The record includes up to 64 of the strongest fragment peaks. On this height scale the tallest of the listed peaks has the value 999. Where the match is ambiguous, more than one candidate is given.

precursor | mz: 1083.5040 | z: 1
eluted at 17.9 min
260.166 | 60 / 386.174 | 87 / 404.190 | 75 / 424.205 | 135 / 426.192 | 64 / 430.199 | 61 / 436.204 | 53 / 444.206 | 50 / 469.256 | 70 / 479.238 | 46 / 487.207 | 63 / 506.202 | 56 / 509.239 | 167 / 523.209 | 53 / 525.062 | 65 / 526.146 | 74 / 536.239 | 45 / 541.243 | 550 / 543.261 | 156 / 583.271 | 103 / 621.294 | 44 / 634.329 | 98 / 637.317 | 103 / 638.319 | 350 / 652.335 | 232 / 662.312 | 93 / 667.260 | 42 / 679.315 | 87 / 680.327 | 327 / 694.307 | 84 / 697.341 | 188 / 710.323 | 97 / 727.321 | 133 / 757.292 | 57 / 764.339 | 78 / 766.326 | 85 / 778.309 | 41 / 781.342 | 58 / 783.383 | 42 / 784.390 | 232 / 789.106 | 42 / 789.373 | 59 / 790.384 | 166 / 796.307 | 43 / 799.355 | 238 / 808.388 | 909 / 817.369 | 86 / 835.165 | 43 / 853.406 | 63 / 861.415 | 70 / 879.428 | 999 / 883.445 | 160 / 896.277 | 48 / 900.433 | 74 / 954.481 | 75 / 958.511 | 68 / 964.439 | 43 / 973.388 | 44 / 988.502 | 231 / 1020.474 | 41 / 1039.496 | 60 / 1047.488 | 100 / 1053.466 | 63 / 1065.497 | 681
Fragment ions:
  386.17 y3-H2O
  404.19 y3
  426.19 b5-H2O
  444.21 b5
  541.24 y4
  543.26 b6
  652.34 a7
  662.31 b7-H2O
  680.33 b7
  710.32 y6-NH3
  727.32 y6
  784.39 y7
  790.38 b8-H2O
  808.39 b8
  861.42 b9-H2O
  879.43 b9
  883.45 y8
  954.48 y9
  1065.50 precursor-H2O
Proposed sequence: EAVGSVHQAW
Reliability: 90%
Modifications: none
Chemical formula: C48H70N14O15
Error: -16.4 ppm
Explained intensity: 58%
Cleavages seen: 9 of 9
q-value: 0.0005
From protein: Methylthioribose-1-phosphate isomerase (MRI1, Q9BV20)
Residues: 28-37

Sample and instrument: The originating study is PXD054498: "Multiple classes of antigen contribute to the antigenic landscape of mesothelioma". Sample origin: Homo sapiens. Experimental condition: material: pleural effusion cells; clinical group: epithelioid malignant pleural mesothelioma; extract: HLA class I peptides (W6/32 immunoprecipitation). These peptides were analyzed without prior protease digestion. The instrument in this experiment was Bruker Daltonics timsTOF series.